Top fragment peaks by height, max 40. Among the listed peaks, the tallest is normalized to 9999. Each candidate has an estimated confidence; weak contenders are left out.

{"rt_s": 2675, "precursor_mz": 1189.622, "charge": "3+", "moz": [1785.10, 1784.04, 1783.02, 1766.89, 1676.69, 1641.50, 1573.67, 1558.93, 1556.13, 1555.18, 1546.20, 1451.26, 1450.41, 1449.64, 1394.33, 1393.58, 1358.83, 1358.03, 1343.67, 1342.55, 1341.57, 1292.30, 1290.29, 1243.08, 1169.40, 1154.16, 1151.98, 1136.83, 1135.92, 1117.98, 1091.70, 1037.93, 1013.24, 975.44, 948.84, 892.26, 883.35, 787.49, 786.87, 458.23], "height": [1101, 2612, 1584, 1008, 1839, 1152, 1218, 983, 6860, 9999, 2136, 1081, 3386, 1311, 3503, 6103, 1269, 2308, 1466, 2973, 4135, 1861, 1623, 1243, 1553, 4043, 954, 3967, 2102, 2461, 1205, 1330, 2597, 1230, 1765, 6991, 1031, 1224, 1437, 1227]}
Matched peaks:
| m/z | ion |
|---|---|
| 1555.18 | y(28)^2 |
| 892.26 | y(16)^2 |
| 1393.58 | y(25)^2 |
| 1450.41 | y(26)^2 |
| 1013.24 | y(18)^2 |
| 1358.03 | y(24)^2 |
| 1135.92 | y(20)^2 |
| 1676.69 | y(31)^2 |
| 948.84 | y(17)^2 |
| 1783.02 | y(16) |
| 786.87 | y(14)^2 |
| 1243.08 | y(22)^2 |
| 458.23 | b(5) |
| 1641.50 | y(30)^2 |
| 1766.89 | b(17)-H2O |
| 1151.98 | y(32)^3 |
Proposed sequence: ITAGDPILATEDVMDQ[Deamidated]IPLPLSFVGTGEHFLLR
Chance of being right: 40%
Lower-ranked matches: anything else (prob. 60%)
Precursor neutral mass: 3565.844 Da

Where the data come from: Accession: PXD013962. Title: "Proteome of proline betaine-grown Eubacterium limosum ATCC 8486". Organism of origin: Eubacterium limosum. The sample: strain: ATCC 8486; material: cells; medium: defined medium with 50 mM proline betaine; treatment: growth substrate proline betaine. For digestion, trypsin was used. The instrument was Orbitrap Fusion. MS2 resolution: low (0.5 m/z tolerance).